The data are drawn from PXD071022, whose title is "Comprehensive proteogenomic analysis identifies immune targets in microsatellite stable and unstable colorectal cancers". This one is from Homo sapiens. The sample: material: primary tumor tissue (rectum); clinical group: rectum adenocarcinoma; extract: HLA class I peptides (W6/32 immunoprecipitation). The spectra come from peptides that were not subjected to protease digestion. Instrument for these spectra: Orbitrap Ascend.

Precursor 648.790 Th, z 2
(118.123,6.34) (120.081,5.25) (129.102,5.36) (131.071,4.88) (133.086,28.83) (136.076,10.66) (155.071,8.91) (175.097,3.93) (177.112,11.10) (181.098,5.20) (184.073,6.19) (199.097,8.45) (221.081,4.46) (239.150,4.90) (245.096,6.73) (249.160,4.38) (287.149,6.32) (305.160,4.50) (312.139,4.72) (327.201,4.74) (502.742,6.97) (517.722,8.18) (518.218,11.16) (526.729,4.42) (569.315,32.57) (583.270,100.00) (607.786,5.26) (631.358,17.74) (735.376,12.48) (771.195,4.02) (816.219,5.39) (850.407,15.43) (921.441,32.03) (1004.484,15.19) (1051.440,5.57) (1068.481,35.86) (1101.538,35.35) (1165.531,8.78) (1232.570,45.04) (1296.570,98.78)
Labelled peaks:
735.376: y6
850.407: y7 +D
921.441: y8 +A
1068.481: y9 +M[Oxidation]
1165.531: y10 +P
583.270: y10++
1051.440: b9
1004.484: y9-CH4SO
1101.538: y10-CH4SO
312.139: b3-CH4SO
1296.570: p
120.081: imm(F)
Ranked matches:
1. MPM[Oxidation]ADGREFNL	confident, 99%
PTMs: oxidation on M3 | Bonds covered: 6 of 10 | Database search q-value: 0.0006 | Observed mass: 1295.565 Da | Residues whose order the peaks leave open: G6-F9, N10-L11